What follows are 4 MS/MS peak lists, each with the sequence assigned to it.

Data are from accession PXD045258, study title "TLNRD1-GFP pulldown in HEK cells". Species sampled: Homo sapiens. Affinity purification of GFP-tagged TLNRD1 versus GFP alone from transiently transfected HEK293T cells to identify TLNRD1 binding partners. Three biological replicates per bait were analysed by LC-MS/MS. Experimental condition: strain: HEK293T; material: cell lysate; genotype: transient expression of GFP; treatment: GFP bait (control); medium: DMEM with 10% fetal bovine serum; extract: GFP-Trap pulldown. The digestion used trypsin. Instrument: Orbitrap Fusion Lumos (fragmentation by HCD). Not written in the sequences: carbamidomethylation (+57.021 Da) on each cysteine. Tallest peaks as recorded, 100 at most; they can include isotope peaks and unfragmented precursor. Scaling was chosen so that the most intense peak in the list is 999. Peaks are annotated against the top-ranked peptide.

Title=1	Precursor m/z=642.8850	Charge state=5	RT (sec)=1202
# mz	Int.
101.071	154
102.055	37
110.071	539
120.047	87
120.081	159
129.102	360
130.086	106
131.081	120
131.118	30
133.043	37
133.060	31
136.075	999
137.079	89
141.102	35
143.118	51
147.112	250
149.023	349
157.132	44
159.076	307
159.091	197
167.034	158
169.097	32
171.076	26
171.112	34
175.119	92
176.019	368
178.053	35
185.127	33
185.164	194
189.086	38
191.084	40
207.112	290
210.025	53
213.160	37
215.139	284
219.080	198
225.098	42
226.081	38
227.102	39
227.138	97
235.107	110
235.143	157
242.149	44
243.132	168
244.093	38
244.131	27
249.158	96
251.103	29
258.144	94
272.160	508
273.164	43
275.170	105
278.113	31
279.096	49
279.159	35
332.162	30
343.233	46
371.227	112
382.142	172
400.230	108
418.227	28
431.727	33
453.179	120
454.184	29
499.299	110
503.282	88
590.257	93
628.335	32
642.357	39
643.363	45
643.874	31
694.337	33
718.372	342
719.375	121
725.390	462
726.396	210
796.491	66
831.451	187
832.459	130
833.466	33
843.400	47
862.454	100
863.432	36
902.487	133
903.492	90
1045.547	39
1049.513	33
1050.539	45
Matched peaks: 175.119 is y(1) +R | 400.230 is y(3) +PQ | 499.299 is y(4) +V | 628.335 is y(5) +E | 725.390 is y(6) +P | 862.454 is y(7) +H | 431.727 is y(7)++ | 159.076 is b(2) +TG | 272.160 is b(3) +L | 371.227 is b(4) +V | 131.081 is a(2) | 343.233 is a(4) | 101.071 is Q immonium | 102.055 is E immonium | 110.071 is H immonium | 133.043 is C(cam) immonium | 136.075 is Y immonium | 159.091 is W immonium | 137.079 is Y immonium 13C | 273.164 is b(3) 13C | 726.396 is y(6) 13C
Possible identities:
1) TGLVYDQNM[+15.9949]M[+15.9949]NHCNLWDSHHPEVPQR, 90%
Explained intensity: 40%
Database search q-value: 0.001
Organism: Homo sapiens
Order not shown by the fragments: T1-G2, Y5-H19, P24-Q25

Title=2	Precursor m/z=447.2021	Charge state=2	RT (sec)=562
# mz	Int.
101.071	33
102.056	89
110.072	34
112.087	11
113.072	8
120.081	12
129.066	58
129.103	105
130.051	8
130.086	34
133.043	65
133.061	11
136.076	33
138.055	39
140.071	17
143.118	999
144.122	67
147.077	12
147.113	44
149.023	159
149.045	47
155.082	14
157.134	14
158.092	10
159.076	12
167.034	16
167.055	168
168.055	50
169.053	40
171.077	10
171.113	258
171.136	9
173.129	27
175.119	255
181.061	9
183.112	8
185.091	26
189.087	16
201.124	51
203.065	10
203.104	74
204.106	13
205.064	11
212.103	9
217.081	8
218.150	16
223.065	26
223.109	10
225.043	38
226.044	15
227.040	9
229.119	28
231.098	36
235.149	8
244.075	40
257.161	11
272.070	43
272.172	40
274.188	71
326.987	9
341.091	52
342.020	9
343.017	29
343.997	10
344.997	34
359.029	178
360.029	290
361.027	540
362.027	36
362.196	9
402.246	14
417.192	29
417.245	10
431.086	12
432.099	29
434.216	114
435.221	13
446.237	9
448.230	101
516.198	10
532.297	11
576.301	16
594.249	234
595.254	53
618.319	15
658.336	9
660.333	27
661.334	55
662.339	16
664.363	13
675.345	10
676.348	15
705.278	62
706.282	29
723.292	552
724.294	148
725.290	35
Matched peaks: 175.119 is y(1) +R | 274.188 is y(2) +V | 434.216 is y(3) +C | 594.249 is y(4) +C | 723.292 is y(5) +E | 171.113 is b(2) +AV | 158.092 is y(1)-NH3 | 257.161 is y(2)-NH3 | 417.192 is y(3)-NH3 | 705.278 is y(5)-H2O | 143.118 is a(2) | 201.124 is int. VE-CO | 229.119 is int. VE | 102.056 is E immonium | 112.087 is R-NH3 immonium | 133.043 is C(cam) immonium | 144.122 is a(2) 13C | 435.221 is y(3) 13C | 595.254 is y(4) 13C | 706.282 is y(5)-H2O 13C | 724.294 is y(5) 13C
Possible identities:
1) AVECCVR, 98%
Explained intensity: 51%
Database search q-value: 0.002
Organism: Homo sapiens
Order not shown by the fragments: A1-V2

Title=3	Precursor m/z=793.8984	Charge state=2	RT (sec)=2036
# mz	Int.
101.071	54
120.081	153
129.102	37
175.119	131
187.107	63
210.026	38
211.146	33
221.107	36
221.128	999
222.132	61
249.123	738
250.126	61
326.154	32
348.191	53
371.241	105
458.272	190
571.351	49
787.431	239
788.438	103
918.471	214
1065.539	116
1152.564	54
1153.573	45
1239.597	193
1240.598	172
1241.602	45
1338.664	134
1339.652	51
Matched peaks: 175.119 is y(1) +R | 371.241 is y(3) +PV | 458.272 is y(4) +S | 571.351 is y(5) +L | 787.431 is y(7) +SE | 918.471 is y(8) +M | 1065.539 is y(9) +F | 1152.564 is y(10) +S | 1239.597 is y(11) +S | 1338.664 is y(12) +V | 249.123 is b(2) +TF | 348.191 is b(3) +V | 221.128 is a(2) | 187.107 is int. VS | 120.081 is F immonium | 222.132 is a(2) 13C | 250.126 is b(2) 13C | 788.438 is y(7) 13C | 1153.573 is y(10) 13C | 1240.598 is y(11) 13C | 1241.602 is y(11) 13C2
Possible identities:
1) TFVSSFMSELSPVR, 99%
Explained intensity: 93%
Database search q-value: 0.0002
Order not shown by the fragments: T1-F2, S8-E9, P12-V13

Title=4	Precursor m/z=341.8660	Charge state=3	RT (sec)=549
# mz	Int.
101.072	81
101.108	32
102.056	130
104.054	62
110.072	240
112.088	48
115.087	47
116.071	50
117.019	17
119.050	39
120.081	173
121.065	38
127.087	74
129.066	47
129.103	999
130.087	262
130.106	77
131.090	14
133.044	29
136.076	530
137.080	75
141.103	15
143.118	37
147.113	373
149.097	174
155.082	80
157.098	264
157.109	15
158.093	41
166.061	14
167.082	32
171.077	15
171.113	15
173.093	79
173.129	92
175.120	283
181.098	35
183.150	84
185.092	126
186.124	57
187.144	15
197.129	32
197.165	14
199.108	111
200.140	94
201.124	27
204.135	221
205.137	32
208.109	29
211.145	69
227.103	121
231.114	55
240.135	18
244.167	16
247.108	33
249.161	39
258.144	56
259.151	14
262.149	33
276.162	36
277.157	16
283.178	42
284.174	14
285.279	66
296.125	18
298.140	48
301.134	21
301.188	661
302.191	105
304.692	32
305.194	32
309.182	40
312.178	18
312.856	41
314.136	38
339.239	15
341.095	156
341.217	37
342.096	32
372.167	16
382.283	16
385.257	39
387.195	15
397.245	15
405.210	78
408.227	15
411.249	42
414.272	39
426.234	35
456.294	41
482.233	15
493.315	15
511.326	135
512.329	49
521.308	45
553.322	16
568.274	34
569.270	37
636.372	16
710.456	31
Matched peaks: 147.113 is y(1) +K | 204.135 is y(2) +G | 301.188 is y(3) +P | 414.272 is y(4) +L | 511.326 is y(5) +P | 710.456 is y(7) +AK | 312.856 is y(9)+++ +PE | 185.092 is b(2) +SP | 314.136 is b(3) +E | 129.103 is y(1)-H2O | 130.087 is y(1)-NH3 | 186.124 is y(2)-H2O | 283.178 is y(3)-H2O | 397.245 is y(4)-NH3 | 411.249 is y(8)-H2O++ | 167.082 is b(2)-H2O | 296.125 is b(3)-H2O | 157.098 is a(2) | 298.140 is int. PEA | 339.239 is int. KPL | 426.234 is int. PEAK | 636.372 is int. PEAKPL | 101.108 is K immonium | 102.056 is E immonium | 130.106 is y(1)-H2O 13C | 131.090 is y(1)-NH3 13C | 205.137 is y(2) 13C | 302.191 is y(3) 13C | 512.329 is y(5) 13C
Possible identities:
1) SPEAKPLPGK, 99%
Explained intensity: 49%
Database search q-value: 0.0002
Organism: Homo sapiens
Order not shown by the fragments: A4-K5